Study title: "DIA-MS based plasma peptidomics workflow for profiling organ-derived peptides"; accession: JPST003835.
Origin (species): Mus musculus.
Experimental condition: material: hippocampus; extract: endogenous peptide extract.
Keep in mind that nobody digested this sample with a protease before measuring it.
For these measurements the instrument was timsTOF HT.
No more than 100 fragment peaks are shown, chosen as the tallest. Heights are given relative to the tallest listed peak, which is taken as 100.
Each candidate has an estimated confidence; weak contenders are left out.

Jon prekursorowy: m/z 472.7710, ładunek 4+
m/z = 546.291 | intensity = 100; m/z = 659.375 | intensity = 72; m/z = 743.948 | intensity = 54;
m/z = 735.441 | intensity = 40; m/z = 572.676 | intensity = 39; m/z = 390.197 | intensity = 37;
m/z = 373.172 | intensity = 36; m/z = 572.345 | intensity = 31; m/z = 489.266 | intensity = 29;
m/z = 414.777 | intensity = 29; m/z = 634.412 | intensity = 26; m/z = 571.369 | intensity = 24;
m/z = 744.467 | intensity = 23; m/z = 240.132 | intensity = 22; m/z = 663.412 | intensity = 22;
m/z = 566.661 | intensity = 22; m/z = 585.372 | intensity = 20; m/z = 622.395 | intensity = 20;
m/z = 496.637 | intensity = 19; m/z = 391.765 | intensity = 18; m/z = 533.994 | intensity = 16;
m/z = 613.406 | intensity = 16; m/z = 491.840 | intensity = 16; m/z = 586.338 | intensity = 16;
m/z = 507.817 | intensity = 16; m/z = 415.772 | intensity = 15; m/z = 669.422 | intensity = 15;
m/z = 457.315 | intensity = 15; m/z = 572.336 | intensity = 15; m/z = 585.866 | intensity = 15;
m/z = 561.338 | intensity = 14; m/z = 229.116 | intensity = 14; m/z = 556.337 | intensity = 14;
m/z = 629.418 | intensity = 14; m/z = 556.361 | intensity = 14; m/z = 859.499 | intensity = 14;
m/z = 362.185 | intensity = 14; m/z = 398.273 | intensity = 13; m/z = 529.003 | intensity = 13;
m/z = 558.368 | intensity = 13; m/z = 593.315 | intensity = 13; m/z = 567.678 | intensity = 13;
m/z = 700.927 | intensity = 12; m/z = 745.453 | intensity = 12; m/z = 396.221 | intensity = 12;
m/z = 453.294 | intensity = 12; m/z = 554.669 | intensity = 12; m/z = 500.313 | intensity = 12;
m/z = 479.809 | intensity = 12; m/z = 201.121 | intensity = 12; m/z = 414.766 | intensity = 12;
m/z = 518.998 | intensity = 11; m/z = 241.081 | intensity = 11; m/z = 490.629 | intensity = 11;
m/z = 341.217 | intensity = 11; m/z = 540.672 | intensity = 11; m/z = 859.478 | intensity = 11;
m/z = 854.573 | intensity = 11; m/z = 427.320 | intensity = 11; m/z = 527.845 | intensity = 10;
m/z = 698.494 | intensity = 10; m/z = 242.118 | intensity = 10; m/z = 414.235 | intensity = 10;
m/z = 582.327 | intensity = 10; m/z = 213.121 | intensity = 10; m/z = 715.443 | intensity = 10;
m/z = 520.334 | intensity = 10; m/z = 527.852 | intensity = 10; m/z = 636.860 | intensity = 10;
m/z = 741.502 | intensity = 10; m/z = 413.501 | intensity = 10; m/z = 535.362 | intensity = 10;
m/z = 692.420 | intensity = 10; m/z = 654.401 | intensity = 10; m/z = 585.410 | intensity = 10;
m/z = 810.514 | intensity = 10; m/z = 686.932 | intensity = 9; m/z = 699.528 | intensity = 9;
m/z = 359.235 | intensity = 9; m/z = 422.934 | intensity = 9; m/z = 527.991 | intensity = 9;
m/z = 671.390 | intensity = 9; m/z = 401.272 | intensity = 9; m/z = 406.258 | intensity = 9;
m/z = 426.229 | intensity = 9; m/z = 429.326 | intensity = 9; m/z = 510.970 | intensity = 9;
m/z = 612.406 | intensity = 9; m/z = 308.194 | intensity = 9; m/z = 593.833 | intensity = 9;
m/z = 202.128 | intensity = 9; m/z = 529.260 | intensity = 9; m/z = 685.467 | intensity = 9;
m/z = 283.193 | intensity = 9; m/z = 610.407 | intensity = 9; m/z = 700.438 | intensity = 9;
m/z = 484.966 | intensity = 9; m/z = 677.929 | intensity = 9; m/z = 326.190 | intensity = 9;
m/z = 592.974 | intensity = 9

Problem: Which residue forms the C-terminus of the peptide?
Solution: N, asparagine.

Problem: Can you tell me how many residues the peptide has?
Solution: 17 residues.

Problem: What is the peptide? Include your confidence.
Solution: [+42.0106]-MDLSGVKKKSLLGVKEN
Assignment confidence: very strong

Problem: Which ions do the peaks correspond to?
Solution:
373.172: y(3)-NH3
390.197: y(3)
398.273: internal-LGVK
414.235: internal-GVKE
457.315: internal-KKSL
489.266: y(4)
529.260: y(5)-NH3
533.994: y(15)^3
546.291: y(5)
572.336: y(16)^3
622.395: y(11)^2
659.375: y(6)
663.412: y(12)-NH3^2
700.438: y(13)^2
735.441: y(14)-NH3^2
743.948: y(14)^2
859.478: y(8)